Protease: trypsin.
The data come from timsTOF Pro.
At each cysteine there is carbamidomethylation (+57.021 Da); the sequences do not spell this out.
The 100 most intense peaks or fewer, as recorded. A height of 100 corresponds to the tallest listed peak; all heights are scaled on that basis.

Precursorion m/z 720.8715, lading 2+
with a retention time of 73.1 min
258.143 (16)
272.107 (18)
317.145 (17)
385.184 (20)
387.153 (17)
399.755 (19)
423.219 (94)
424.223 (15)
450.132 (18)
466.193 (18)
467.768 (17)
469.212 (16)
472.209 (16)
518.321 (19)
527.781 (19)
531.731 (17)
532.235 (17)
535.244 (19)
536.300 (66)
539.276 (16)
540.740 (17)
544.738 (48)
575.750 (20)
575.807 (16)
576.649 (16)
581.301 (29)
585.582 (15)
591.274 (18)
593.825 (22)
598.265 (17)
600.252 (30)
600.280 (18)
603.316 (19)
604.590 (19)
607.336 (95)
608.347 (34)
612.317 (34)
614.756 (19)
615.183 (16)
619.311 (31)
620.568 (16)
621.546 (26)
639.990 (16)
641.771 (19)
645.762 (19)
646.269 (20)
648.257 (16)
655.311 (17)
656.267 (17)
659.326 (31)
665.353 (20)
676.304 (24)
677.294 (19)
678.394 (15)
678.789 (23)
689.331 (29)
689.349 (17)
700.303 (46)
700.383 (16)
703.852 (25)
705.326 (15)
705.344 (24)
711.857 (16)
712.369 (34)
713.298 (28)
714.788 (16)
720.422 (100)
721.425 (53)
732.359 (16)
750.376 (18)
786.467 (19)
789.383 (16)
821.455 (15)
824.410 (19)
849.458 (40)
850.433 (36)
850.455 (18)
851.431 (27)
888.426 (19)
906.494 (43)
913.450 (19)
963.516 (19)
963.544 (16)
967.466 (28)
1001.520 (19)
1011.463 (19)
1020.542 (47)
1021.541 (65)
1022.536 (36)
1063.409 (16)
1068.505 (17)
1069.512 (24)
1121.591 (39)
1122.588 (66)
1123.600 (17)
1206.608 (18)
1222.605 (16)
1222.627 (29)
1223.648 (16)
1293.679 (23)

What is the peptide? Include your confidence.
#1 FATTNWIALFEK | very strong

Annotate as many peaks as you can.
y2-H2O: 258.143
y3: 423.219
y3 isotope: 424.223
b5: 535.244
y4: 536.300
y10-NH3++: 603.316
y5: 607.336
prec-H2O++: 711.857
prec-NH3++: 712.369
b8-NH3: 888.426
y7: 906.494
y8: 1020.542
y9: 1121.591
y10: 1222.627
y11: 1293.679

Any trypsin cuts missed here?
None were missed.